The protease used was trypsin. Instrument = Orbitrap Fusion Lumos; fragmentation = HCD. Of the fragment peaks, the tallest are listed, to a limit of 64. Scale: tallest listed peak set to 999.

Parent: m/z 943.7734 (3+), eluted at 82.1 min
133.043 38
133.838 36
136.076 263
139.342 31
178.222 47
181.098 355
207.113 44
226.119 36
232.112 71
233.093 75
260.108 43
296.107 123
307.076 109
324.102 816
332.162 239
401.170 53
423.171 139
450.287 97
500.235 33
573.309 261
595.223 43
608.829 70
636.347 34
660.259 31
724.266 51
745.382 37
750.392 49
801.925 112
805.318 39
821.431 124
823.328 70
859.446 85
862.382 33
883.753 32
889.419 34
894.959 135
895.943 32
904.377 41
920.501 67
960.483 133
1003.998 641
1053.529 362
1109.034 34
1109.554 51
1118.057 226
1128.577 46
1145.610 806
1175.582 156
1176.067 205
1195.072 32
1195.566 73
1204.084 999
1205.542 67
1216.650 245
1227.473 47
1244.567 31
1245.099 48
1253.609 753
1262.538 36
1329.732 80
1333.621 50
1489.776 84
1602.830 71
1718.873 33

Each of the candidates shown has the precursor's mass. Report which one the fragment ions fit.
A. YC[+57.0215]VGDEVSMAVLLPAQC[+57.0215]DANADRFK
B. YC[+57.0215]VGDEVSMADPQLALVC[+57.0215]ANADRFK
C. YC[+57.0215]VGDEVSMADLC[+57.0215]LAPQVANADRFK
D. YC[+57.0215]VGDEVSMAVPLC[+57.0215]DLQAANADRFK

Answer: C (YC[+57.0215]VGDEVSMADLC[+57.0215]LAPQVANADRFK).

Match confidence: confident
Fragment assignments: y3 450.287 | y5 636.347 | y6 750.392 | y7 821.431 | y8 920.501 | y10 1145.610 | y10++ 573.309 | y11 1216.650 | y11++ 608.829 | y12 1329.732 | y13 1489.776 | y13++ 745.382 | y14 1602.830 | y14++ 801.925 | y15++ 859.446 | y16++ 894.959 | y17++ 960.483 | y18++ 1003.998 | y19++ 1053.529 | y20++ 1118.057 | y21++ 1175.582 | y22++ 1204.084 | y23++ 1253.609 | y24++ 1333.621 | y24+++ 889.419 | b2 324.102 | b3 423.171 | b5 595.223 | b6 724.266 | b7 823.328 | b11 1227.473 | y10-NH3 1128.577 | y20-H2O++ 1109.034 | y20-NH3++ 1109.554 | y22-H2O++ 1195.072 | y22-NH3++ 1195.566 | y23-NH3++ 1245.099 | b7-H2O 805.318 | a2 296.107 | internal-PQ 226.119 | internal-C[+57.0215]V-CO 232.112 | internal-C[+57.0215]V 260.108 | internal-VGDE 401.170 | immonium C(cam) 133.043 | immonium Y 136.076